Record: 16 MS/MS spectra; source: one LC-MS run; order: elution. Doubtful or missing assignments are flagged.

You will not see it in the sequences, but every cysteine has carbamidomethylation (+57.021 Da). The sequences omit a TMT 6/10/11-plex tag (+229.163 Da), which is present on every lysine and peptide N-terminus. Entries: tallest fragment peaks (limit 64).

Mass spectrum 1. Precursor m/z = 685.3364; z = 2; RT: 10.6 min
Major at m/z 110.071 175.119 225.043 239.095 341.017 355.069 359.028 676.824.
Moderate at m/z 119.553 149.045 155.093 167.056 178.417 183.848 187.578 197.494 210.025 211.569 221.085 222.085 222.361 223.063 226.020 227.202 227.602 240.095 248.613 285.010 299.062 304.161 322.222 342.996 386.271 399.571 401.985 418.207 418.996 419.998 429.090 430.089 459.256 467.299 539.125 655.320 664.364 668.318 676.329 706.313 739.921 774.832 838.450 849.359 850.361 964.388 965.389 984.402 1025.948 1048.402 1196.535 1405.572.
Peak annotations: y1 = 175.119, y2 = 304.161, b1 = 386.271, y4 = 418.207, b3 = 664.364, prec-H2O 2+ = 676.329, prec-NH3 2+ = 676.824, y7 = 706.313, y9 = 984.402
Rank 1: RYDSNSGGER
How sure: 0.99
Other candidates: none

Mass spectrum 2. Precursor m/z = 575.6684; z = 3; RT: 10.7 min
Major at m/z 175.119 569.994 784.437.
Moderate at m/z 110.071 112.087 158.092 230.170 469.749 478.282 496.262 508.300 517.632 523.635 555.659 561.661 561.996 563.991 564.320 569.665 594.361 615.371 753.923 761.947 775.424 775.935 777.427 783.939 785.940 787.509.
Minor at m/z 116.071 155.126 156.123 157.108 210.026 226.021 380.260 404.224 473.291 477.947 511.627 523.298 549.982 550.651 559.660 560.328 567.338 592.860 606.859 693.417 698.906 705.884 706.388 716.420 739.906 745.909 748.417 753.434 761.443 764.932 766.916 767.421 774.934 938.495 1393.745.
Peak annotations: immonium H = 110.071, immonium R-NH3 = 112.087, y1-H2O = 157.108, y1-NH3 = 158.092, y1 = 175.119, intact tag = 230.170, y8 2+ = 469.749, b5 2+ = 473.291, y4 = 496.262, prec-H2O 3+ = 569.665, prec-NH3 3+ = 569.994, b7-NH3 2+ = 606.859, b7 2+ = 615.371, b9-NH3 2+ = 698.906, b3 = 787.509, y8 = 938.495
Rank 1: AKESAQRPSHR
How sure: 0.90
Other candidates: none

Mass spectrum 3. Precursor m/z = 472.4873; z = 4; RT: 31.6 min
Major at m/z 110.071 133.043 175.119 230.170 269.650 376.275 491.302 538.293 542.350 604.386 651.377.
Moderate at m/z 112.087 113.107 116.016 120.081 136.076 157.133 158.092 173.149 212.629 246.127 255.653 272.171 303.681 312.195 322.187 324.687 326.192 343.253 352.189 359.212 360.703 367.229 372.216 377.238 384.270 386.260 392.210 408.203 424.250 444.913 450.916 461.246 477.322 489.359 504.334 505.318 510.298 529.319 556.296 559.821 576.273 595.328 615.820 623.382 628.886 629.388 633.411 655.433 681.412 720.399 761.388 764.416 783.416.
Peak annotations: immonium H = 110.071, immonium R-NH3 = 112.087, immonium F = 120.081, immonium C(cam) = 133.043, immonium Y = 136.076, y1-NH3 = 158.092, y1 = 175.119, b2 2+ = 212.629, intact tag = 230.170, y2 = 272.171, b5 2+ = 408.203, b2 = 424.250, y4 = 556.296
Rank 1: GHYNNVSCAVFHPR
How sure: 0.85
Other candidates: none

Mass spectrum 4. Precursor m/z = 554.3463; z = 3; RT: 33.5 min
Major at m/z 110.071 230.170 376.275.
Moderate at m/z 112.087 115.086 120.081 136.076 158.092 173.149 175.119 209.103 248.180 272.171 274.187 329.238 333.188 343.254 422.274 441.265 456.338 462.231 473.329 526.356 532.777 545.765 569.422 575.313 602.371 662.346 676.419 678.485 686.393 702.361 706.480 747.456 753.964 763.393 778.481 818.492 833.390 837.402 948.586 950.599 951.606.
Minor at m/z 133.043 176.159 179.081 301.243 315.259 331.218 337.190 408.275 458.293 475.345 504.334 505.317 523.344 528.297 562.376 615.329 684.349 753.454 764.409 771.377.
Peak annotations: immonium H = 110.071, intact tag = 230.170, a1 = 315.259, b1 = 343.254, y1 = 376.275, b5 2+ = 422.274, b2 = 456.338, y2 = 475.345, y3 = 562.376, b3 = 569.422, y4 = 676.419, a4 = 678.485, b4 = 706.480, y5 = 747.456, y6 = 818.492
Rank 1: ILLHHAANSVK
How sure: 0.99
Other candidates: none

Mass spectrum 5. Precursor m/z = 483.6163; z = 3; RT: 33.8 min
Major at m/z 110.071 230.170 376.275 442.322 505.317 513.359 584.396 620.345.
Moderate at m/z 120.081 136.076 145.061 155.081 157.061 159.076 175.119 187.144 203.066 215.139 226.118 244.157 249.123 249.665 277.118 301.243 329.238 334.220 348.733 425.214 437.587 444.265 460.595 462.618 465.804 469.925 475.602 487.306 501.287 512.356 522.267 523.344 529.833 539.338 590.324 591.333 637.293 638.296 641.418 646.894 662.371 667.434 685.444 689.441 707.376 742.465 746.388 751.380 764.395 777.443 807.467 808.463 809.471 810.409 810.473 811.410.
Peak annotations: internal GS = 145.061, internal TG = 159.076, internal SD = 203.066, intact tag = 230.170, y2-H2O 2+ = 244.157, a1 = 301.243, b1 = 329.238, y1 = 376.275, b2 = 442.322, y2-H2O = 487.306, y2 = 505.317, b3 = 513.359, b4 = 584.396, y3 = 620.345, b5-H2O = 667.434, b5 = 685.444, y4 = 707.376, b6 = 742.465, y5-H2O = 746.388, y5 = 764.395
Rank 1: VIAATGSDEK
How sure: 0.99
Other candidates: none

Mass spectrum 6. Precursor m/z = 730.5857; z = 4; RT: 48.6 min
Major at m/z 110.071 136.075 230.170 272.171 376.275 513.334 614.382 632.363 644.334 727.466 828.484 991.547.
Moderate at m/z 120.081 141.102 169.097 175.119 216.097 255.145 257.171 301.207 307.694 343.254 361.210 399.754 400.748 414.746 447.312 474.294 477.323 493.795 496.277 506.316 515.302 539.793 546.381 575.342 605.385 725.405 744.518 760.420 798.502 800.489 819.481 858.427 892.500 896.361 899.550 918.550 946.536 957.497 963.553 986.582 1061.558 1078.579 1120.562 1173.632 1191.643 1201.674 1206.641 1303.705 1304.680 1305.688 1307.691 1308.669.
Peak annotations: immonium H = 110.071, immonium F = 120.081, y1 = 175.119, intact tag = 230.170, y7 = 896.361
Rank 1: GAISCVNVHICDSPFHCTMEEAR
How sure: 0.60
Other candidates: none

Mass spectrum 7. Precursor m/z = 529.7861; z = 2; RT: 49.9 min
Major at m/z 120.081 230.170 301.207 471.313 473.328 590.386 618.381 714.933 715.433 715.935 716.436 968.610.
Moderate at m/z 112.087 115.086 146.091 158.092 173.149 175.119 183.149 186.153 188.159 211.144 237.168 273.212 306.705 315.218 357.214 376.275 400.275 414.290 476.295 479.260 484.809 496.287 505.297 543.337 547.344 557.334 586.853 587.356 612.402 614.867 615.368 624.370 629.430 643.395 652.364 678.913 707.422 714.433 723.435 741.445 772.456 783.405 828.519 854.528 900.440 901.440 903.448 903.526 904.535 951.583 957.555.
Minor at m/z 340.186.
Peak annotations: immonium R-NH3 = 112.087, immonium F = 120.081, y1-NH3 = 158.092, y1 = 175.119, intact tag = 230.170, a1 = 273.212, b1 = 301.207, b3 = 505.297, a4 = 624.370, b4 = 652.364, b5 = 783.405
Rank 1: AFGFMTR
How sure: 0.90
Other candidates: none

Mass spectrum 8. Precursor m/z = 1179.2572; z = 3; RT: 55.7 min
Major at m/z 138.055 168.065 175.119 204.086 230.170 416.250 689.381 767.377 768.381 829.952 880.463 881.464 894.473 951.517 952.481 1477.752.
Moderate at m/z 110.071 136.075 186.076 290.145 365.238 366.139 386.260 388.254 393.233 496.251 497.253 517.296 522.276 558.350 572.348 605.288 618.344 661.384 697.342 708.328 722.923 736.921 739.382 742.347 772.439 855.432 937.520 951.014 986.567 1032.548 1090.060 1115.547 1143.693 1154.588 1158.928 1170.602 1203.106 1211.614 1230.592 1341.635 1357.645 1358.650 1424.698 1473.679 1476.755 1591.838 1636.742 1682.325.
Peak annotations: immonium H = 110.071, immonium Y = 136.075, y1 = 175.119, intact tag = 230.170, y2 = 290.145, a1 = 388.254, b1 = 416.250, b2 = 517.296, b6 2+ = 572.348, y5 = 605.288, b3 = 618.344, a4 = 661.384, b4 = 689.381, b9 2+ = 736.921, y6 = 742.347, b10 2+ = 772.439, b11 2+ = 829.952, y7 = 855.432, b12 2+ = 894.473, b13 2+ = 951.014, y8 = 952.481, b14 2+ = 1032.548, b15 2+ = 1090.060, y9 = 1115.547, b6 = 1143.693, y11 = 1357.645, y11 isotope = 1358.650
Rank 1: WTTAPKPTMADELYDQNYPIHSVEDR
How sure: 0.99
Other candidates: none

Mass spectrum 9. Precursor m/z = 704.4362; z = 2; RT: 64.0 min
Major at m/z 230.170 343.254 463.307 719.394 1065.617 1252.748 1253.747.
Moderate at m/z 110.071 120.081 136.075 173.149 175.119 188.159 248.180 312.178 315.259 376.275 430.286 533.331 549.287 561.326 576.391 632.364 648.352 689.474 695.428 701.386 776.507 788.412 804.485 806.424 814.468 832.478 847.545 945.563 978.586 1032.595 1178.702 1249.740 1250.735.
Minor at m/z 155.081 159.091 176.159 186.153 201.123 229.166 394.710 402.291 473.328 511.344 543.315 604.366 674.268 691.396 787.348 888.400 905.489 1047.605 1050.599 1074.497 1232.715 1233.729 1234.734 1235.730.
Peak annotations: internal SL = 201.123, intact tag = 230.170, a1 = 315.259, b1 = 343.254, y1 = 376.275, a2 = 402.291, b2 = 430.286, y2 = 463.307, a3 = 533.331, b3-H2O = 543.315, b3 = 561.326, y3 = 576.391, a4 = 604.366, b4 = 632.364, y4 = 689.474, a5 = 691.396, prec-H2O 2+ = 695.428, b5-H2O = 701.386, b5 = 719.394, y5 = 776.507, a6 = 804.485, b6-H2O = 814.468, b6 = 832.478, y6 = 847.545, b7 = 945.563, y7 = 978.586, b8 = 1032.595, y8-H2O = 1047.605, y8 = 1065.617
Rank 1: ISMASLLSK
How sure: 0.99
Other candidates: none

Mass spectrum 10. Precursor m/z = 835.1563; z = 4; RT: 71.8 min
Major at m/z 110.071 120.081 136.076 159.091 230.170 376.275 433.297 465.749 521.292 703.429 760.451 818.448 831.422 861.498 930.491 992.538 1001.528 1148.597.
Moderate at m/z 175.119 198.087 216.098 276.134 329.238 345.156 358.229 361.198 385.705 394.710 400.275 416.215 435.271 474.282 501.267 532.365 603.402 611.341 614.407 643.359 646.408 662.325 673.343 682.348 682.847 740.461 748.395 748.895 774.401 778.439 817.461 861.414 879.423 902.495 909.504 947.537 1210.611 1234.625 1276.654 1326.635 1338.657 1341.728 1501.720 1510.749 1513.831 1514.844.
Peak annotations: immonium H = 110.071, immonium Y = 136.076, immonium W = 159.091, y1 = 175.119, intact tag = 230.170, internal GTW = 345.156, b1 = 358.229, y2 = 361.198, y3 = 474.282, b2 = 521.292, y4 = 611.341, b5-H2O = 861.414, b5 = 879.423, y7 = 909.504, b8 = 1148.597, y11 = 1338.657, y12 = 1501.720
Rank 1: QYPCTLVGTWNTWYGEQDQAVHLWR
How sure: 0.90
Other candidates: none

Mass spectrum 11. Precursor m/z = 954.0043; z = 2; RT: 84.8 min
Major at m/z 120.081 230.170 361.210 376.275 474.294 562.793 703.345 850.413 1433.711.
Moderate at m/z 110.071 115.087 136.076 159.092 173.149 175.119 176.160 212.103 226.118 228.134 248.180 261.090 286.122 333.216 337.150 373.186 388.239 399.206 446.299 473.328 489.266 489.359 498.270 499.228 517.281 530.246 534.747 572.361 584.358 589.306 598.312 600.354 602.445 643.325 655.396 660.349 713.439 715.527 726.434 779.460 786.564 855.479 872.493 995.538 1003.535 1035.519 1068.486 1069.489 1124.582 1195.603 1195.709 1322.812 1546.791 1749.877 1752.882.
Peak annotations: y1 = 175.119, intact tag = 230.170, internal PMG = 286.122, a1 = 333.216, b1 = 361.210, internal LPMG = 399.206, a2 = 446.299, b2 = 474.294, internal PMGLM = 530.246, y6-NH3 = 643.325, y6 = 660.349, b6 = 872.493, b7 = 1003.535, y9 = 1035.519, y13 = 1433.711, y14 = 1546.791
Rank 1: MLPMGLMIMPGMISR
How sure: 0.90
Other candidates: none

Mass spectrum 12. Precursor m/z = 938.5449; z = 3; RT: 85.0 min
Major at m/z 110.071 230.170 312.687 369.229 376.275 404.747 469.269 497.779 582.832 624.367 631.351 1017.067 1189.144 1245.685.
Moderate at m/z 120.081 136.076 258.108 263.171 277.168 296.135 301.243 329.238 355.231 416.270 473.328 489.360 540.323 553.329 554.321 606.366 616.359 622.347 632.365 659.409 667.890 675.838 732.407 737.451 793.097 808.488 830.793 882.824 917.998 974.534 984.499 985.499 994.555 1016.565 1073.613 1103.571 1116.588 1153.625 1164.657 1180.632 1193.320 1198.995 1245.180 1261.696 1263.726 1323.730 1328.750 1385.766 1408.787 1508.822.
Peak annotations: immonium F = 120.081, immonium Y = 136.076, intact tag = 230.170, y1 = 376.275, y2 = 489.360, b6 2+ = 582.832, b8 2+ = 667.890, b9 2+ = 732.407, b12 2+ = 917.998, b13 2+ = 974.534, b14-NH3 2+ = 1016.565, b6 = 1164.657
Rank 1: SLFDDKAVEIEELTYIIK
How sure: 0.85
Other candidates: none
Likely co-fragmented peptide: VSHALAEGLGVIACIGEKLDEREAGITEK, 4+, precursor 939.03. Ions: b2 = 416.270, b3 = 553.329, y3 = 606.366, b4 = 624.367, b5 = 737.451, b6 = 808.488, b8 = 994.555, y9 = 1261.696, b11 = 1263.726

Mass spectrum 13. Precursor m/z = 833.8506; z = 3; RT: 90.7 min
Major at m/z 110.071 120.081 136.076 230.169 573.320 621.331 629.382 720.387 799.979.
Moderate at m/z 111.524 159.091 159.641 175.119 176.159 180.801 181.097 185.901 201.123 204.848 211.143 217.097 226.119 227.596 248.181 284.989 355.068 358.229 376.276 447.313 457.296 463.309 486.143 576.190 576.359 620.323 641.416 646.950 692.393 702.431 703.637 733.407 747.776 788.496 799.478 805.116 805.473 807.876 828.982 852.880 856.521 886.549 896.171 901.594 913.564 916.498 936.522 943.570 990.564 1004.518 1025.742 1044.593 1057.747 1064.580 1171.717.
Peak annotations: intact tag = 230.169, y1 = 376.276, y2 = 447.313, b2 = 457.296, y3 = 576.359, b7 2+ = 629.382, b10 2+ = 799.979, b11 2+ = 856.521, y6 = 901.594
Rank 1: NINITKDLLDLLVEAK
How sure: 0.70
Other candidates: NLNITKDLLDLLVEAK (confidence 0.20)
Mass alone cannot separate the I and L versions.

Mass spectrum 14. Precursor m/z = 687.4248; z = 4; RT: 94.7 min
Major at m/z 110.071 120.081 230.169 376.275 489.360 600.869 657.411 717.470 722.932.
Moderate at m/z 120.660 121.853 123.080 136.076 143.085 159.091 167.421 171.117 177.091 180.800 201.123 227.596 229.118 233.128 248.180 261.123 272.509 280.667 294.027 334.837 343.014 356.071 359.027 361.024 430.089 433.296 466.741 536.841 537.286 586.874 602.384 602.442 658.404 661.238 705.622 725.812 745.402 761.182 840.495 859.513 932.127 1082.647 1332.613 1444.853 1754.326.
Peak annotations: immonium Y = 136.076, internal ID-CO = 201.123, internal ID = 229.118, intact tag = 230.169, internal PY-CO = 233.128, internal PY = 261.123, y1 = 376.275, y2 = 489.360, b6 2+ = 536.841, b7 2+ = 600.869, y3 = 602.442, b8 2+ = 657.411, y4 = 717.470, b9 2+ = 722.932, b9 = 1444.853
Rank 1: KVSAIDQLMPYLVLDILK
How sure: 0.90
Other candidates: none

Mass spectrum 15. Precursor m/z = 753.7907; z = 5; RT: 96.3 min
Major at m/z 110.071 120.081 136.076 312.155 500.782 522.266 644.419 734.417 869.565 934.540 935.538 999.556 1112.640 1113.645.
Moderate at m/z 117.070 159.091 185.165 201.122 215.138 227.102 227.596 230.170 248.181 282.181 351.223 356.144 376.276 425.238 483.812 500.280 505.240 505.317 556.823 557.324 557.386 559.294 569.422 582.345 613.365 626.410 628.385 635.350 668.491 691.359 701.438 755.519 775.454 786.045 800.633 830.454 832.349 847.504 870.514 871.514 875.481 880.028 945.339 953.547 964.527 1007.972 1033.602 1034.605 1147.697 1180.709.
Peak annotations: immonium F = 120.081, immonium Y = 136.076, intact tag = 230.170, y4 2+ = 351.223, y1 = 376.276, y2 = 505.317, b5 = 691.359, y4 = 701.438, b7 = 875.481
Rank 1: AFAGDIANQLATDAVQIFGGYGFNTEYPVEK
How sure: 0.60
Other candidates: none

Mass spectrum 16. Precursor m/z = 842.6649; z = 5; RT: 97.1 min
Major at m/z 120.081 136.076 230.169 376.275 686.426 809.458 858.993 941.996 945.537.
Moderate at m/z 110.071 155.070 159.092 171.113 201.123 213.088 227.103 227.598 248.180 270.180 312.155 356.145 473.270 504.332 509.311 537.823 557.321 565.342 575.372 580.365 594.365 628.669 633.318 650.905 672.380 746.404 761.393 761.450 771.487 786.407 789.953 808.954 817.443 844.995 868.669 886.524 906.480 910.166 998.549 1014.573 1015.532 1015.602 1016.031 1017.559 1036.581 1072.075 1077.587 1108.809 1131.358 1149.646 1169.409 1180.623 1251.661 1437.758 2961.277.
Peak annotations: immonium H = 110.071, immonium F = 120.081, immonium W = 159.092, intact tag = 230.169, internal AVV = 270.180, internal VPD = 312.155, y1 = 376.275, y6 2+ = 473.270, y2 = 504.332, y3 = 575.372, y4 = 761.450, b15 2+ = 906.480, b16 2+ = 941.996, y6 = 945.537, b17 2+ = 1015.532, b17 2+ isotope = 1016.031, b18 2+ = 1072.075
Rank 1: SEAVAQVFVHGESLQAFLIAVVVPDVESLPSWAQK
How sure: 0.90
Other candidates: none

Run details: The sample under study is from Mus musculus. Recorded for this sample: strain: C57BL/6N; sex: male and female mixed in TMT set. Proteins were cut into peptides with trypsin. Instrument: Orbitrap Exploris 240, HCD.